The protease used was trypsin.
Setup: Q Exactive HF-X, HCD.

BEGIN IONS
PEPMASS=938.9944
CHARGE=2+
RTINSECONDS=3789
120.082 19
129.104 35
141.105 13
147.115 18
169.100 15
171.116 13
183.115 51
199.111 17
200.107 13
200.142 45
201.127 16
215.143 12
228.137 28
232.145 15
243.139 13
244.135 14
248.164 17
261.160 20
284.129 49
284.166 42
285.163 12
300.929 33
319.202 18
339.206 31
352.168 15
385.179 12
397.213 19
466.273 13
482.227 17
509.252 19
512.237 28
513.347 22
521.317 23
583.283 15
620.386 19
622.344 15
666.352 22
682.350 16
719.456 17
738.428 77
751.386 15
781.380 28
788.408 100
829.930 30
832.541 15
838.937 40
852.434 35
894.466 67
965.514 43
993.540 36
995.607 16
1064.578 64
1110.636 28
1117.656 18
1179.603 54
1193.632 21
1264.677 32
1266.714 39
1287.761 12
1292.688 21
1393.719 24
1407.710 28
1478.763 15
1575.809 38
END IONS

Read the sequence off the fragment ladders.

Charge 2+ and m/z 938.9944 put the neutral mass of the precursor at 1875.974 Da.

y ions: C-terminus first, starting mass water plus a proton (19.018):
y1 147.115: +128.097 = K
y2 248.164: +101.049 = T
y3 319.202: +71.038 = A
y4 466.273: +147.071 = F
y6 666.352: +200.079 = maybe A + E, or C + P; order not shown
y7 781.380: +115.028 = D
y8 894.466: +113.086 = L/I
y9 993.540: +99.074 = V
y10 1064.578: +71.038 = A
y11 1179.603: +115.025 = D
y12 1292.688: +113.085 = L/I
y13 1407.710: +115.022 = D
y14 1478.763: +71.053 = A
y15 1575.809: +97.046 = P
MH+ minus the last y ion: 301.17 = an unresolved gap

That gives (301.17 Da)PADLDAVLD(200.079 Da)FATK; these steps do not settle the rest. Mass does not tell L from I, so L stands for either.

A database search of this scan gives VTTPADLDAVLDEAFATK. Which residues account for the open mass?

301.17: VTT, 301.164 by calculation
200.079: EA, 200.080 by calculation
Calculated mass 1875.947 Da; observed 1875.974 Da.

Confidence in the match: high
Peak annotations: 120.082 = imm F; 129.104 = y1-H2O; 141.105 = int PA-CO; 147.115 = y1; 169.100 = int PA; 171.116 = int AV; 183.115 = b2-H2O; 199.111 = int TP; 201.127 = b2; 248.164 = y2; 284.129 = int PAD; 284.166 = b3-H2O; 319.202 = y3; 385.179 = int TPAD; 397.213 = int PADL; 466.273 = y4; 583.283 = int PADLDA; 666.352 = y6; 781.380 = y7; 788.408 = y15++; 829.930 = y16-H2O++; 838.937 = y16++; 894.466 = y8; 965.514 = b10-H2O; 993.540 = y9; 1064.578 = y10; 1179.603 = y11; 1193.632 = b12-H2O; 1292.688 = y12; 1393.719 = b14-H2O; 1407.710 = y13; 1478.763 = y14; 1575.809 = y15